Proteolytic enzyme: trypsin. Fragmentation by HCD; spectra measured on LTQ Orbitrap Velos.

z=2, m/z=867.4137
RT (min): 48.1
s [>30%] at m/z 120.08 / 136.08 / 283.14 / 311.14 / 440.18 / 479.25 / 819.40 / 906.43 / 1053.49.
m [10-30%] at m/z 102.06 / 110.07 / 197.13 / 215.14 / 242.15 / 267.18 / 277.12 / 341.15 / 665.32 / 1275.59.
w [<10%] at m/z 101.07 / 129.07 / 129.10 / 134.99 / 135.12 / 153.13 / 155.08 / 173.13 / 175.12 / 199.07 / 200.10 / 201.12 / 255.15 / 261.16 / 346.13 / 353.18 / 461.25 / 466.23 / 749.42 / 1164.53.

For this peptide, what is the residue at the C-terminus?
Lysine (K).

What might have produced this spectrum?
YFEIQFSPGGEPDGGK(+6.02) (very high, 99%)

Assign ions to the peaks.
immonium Q at 101.07 | immonium E at 102.06 | immonium F at 120.08 | y1-H2O at 135.12 | immonium Y at 136.08 | y1 at 153.13 | int. PG at 155.08 | int. IQ at 242.15 | y3 at 267.18 | int. FE at 277.12 | a2 at 283.14 | b2 at 311.14 | int. PGGE at 341.15 | b3 at 440.18 | y5-H2O at 461.25 | y5 at 479.25 | y7 at 665.32 | y9 at 819.40 | y10 at 906.43 | y11 at 1053.49 | y12-NH3 at 1164.53

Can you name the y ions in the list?
y1, y3, y5, y7, y9, y10 and y11.